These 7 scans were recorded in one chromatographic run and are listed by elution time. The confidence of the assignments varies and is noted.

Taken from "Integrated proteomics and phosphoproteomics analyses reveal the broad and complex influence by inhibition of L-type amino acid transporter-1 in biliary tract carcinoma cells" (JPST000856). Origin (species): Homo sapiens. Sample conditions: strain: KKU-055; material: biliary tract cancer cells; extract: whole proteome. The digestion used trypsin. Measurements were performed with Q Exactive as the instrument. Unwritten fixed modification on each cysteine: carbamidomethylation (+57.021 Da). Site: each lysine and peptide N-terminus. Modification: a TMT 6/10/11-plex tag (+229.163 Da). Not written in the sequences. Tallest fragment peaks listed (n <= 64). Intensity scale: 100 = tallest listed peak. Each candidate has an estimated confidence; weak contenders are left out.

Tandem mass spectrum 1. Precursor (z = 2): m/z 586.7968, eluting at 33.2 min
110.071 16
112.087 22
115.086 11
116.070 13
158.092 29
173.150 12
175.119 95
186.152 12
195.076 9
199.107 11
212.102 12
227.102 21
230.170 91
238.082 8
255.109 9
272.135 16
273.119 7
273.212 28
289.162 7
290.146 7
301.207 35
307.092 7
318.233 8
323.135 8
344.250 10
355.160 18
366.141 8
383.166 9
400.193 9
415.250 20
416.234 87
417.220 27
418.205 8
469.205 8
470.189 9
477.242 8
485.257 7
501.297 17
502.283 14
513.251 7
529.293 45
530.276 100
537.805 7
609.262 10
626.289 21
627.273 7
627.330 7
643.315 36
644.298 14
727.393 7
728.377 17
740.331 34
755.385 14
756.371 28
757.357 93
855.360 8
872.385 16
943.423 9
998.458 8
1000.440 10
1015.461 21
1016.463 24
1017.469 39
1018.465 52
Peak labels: 175.12 [y1], 289.16 [y2], 417.22 [y3], 643.32 [y5], 757.36 [y6], 872.39 [y7], 301.21 [b1], 416.23 [b2], 530.28 [b3], 627.33 [b4], 756.37 [b5], 158.09 [y1-NH3], 272.14 [y2-NH3], 400.19 [y3-NH3], 626.29 [y5-NH3], 740.33 [y6-NH3], 855.36 [y7-NH3], 513.25 [b3-NH3], 273.21 [a1], 502.28 [a3], 728.38 [a5], 199.11 [int(PE-CO)], 212.10 [int(NP)], 227.10 [int(PE)], 355.16 [int(PEQ)], 469.21 [int(NPEQ)], 112.09 [Imm-R-NH3], 230.17 [intact tag]
Peptide: AN(+0.98)NPEQNR (confident)
Precursor mass error: +0.5 ppm; Matched intensity: 65%; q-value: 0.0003; Protein's organism: Homo sapiens

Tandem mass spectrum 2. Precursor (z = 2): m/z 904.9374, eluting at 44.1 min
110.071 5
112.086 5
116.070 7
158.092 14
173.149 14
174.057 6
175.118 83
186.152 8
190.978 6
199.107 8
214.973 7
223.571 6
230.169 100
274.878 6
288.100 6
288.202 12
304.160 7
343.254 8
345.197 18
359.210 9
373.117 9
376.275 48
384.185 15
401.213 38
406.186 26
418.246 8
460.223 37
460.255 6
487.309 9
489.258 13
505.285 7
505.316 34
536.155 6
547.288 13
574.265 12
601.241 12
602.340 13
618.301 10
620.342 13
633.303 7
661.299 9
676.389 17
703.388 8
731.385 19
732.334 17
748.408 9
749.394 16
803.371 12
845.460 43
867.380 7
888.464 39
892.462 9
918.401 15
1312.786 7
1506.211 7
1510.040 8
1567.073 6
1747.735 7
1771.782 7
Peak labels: 376.28 [y1], 505.32 [y2], 620.34 [y3], 892.46 [y6], 618.30 [y10++], 345.20 [b1], 460.22 [b2], 574.27 [b3], 661.30 [b4], 732.33 [b5], 803.37 [b6], 487.31 [y2-H2O], 633.30 [a4], 230.17 [intact tag]
Peptide: DDNSAANNSAN(+0.98)EK (leaning); or DDNSAAN(+0.98)NSANEK (doubtful)
Same sequence; the site is what is uncertain.
Protein's organism: Homo sapiens

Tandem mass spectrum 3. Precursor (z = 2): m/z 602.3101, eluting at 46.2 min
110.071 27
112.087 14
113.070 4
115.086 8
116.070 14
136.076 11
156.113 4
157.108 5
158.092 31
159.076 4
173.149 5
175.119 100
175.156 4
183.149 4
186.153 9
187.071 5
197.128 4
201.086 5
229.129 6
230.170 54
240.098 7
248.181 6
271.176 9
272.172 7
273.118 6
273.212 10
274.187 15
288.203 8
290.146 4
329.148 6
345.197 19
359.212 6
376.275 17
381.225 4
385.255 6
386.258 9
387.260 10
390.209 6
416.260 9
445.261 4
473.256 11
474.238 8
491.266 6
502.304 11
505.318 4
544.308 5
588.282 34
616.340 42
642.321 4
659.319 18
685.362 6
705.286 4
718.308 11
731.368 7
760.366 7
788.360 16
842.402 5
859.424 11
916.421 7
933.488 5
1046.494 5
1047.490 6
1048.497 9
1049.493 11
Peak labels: 175.12 [y1], 288.20 [y2], 416.26 [y3], 616.34 [y5], 731.37 [y6], 859.42 [y7], 345.20 [b1], 473.26 [b2], 588.28 [b3], 659.32 [b4], 788.36 [b5], 916.42 [b6], 157.11 [y1-H2O], 158.09 [y1-NH3], 271.18 [y2-NH3], 842.40 [y7-NH3], 445.26 [a2], 760.37 [a5], 159.08 [int(N(+0.98)A-CO)], 187.07 [int(N(+0.98)A)], 201.09 [int(AE)], 329.15 [int(AEQ)], 112.09 [Imm-R-NH3], 230.17 [intact tag]
Peptide: DQN(+0.98)AEQIR (confident)
Precursor mass error: -3.1 ppm; Matched intensity: 58%; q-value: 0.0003; Protein's organism: Homo sapiens

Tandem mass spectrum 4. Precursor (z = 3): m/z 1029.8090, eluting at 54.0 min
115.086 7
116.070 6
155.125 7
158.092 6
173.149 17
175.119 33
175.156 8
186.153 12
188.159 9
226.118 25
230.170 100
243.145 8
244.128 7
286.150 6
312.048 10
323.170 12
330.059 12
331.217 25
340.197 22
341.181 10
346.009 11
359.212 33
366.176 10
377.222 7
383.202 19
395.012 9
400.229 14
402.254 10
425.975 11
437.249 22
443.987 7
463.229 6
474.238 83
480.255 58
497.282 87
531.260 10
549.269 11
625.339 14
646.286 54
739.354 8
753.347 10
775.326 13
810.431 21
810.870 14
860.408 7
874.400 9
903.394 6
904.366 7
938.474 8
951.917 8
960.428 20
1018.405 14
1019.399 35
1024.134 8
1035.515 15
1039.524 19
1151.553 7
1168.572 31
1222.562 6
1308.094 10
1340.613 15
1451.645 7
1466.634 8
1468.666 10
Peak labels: 175.12 [y1], 400.23 [y3], 497.28 [y4], 625.34 [y5], 938.47 [y8], 1039.52 [y9], 1168.57 [y10], 1340.61 [y12], 1468.67 [y13], 359.21 [b1], 474.24 [b2], 531.26 [b3], 646.29 [b4], 775.33 [b5], 904.37 [b6], 1019.40 [b7], 753.35 [b9++], 874.40 [b11++], 960.43 [b13++], 158.09 [y1-NH3], 286.15 [y2-NH3], 383.20 [y3-NH3], 480.26 [y4-NH3], 1451.65 [y13-NH3], 951.92 [b13-NH3++], 331.22 [a1], 1024.13 [p-NH3+++], 226.12 [int(QP)], 323.17 [int(QPP)], 230.17 [intact tag]
Peptide: EDGN(+0.98)EEDKENQGDETQGQQPPQR (confident)
Precursor mass error: -0.5 ppm; Matched intensity: 69%; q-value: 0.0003; Protein's organism: Homo sapiens

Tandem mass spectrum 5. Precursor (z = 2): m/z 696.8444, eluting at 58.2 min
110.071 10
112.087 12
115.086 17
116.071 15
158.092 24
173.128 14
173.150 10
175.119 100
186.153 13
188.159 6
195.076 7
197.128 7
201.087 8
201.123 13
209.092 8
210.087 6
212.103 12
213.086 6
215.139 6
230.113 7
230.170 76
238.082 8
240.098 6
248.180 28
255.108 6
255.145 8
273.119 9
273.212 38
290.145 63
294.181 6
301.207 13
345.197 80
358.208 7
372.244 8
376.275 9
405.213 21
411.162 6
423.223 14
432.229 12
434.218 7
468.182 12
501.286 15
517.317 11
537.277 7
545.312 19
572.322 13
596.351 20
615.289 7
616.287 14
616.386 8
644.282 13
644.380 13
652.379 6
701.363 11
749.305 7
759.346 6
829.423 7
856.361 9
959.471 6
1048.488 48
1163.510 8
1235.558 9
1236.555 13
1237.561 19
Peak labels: 175.12 [y1], 290.15 [y2], 749.31 [y7], 1048.49 [y10], 345.20 [b1], 432.23 [b2], 545.31 [b3], 644.38 [b4], 158.09 [y1-NH3], 273.12 [y2-NH3], 517.32 [a3], 616.39 [a4], 112.09 [Imm-R-NH3], 230.17 [intact tag]
Peptide: N(+0.98)SLVTGGEDDR (confident)
Precursor mass error: +0.8 ppm; Matched intensity: 47%; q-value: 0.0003; Protein's organism: Homo sapiens

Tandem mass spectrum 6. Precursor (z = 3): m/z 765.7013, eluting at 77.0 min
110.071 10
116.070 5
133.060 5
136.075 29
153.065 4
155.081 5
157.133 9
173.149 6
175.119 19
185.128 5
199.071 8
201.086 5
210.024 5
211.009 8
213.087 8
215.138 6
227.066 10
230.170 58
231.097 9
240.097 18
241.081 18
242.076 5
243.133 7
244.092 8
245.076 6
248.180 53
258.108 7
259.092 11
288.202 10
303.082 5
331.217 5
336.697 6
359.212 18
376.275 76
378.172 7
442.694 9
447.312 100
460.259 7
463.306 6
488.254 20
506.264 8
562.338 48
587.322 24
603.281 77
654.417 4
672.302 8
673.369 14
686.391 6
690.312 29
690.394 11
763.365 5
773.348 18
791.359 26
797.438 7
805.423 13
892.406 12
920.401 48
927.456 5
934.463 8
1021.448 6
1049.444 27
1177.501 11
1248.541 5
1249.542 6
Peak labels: 376.28 [y1], 447.31 [y2], 562.34 [y3], 690.39 [y4], 805.42 [y5], 934.46 [y6], 359.21 [b1], 488.25 [b2], 603.28 [b3], 690.31 [b4], 791.36 [b5], 920.40 [b6], 1049.44 [b7], 1177.50 [b8], 1248.54 [b9], 673.37 [y4-NH3], 672.30 [b4-H2O], 773.35 [b5-H2O], 331.22 [a1], 460.26 [a2], 763.37 [a5], 892.41 [a6], 1021.45 [a7], 157.13 [int(AL-CO)], 185.13 [int(AL)], 213.09 [int(TE-H2O)], 215.14 [int(LE-CO)], 227.07 [int(EN(+0.98)-H2O)], 231.10 [int(TE)], 240.10 [int(EQ-H2O)], 241.08 [int(EE-H2O)], 243.13 [int(LE)], 244.09 [int(DQ)], 245.08 [int(EN(+0.98))], 258.11 [int(EQ)], 259.09 [int(EE)], 230.17 [intact tag], 1249.54 [b9 13C]
Peptide: EEN(+0.98)STEEQALEDQN(+0.98)AK (confident)
Precursor mass error: +0.8 ppm; Matched intensity: 75%; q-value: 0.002; Protein's organism: Homo sapiens

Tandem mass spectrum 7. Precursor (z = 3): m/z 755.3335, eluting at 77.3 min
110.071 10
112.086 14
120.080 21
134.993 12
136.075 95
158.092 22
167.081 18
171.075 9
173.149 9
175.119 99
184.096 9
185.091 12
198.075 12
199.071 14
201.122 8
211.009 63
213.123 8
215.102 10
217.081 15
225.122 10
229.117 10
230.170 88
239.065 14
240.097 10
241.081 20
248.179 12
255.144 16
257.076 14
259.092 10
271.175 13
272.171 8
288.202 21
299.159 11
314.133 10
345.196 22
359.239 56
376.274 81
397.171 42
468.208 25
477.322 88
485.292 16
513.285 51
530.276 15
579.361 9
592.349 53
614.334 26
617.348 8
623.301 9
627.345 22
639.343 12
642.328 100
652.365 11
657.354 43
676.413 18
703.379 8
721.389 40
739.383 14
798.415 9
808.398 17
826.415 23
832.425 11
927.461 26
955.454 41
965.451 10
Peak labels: 376.27 [y1], 477.32 [y2], 592.35 [y3], 721.39 [y4], 513.29 [b3], 642.33 [b4], 739.38 [b5], 826.42 [b6], 955.45 [b7], 703.38 [y4-H2O], 832.43 [y5-H2O], 808.40 [b6-H2O], 485.29 [a3], 614.33 [a4], 798.42 [a6], 927.46 [a7], 314.13 [int(EPS)], 136.08 [Imm-Y], 230.17 [intact tag]
Peptide: PGEEPSEYT(+79.97)DEEDTK (leaning); or PGEEPSEY(+79.97)TDEEDTK (doubtful)
Same sequence; the site is what is uncertain.
Protein's organism: Homo sapiens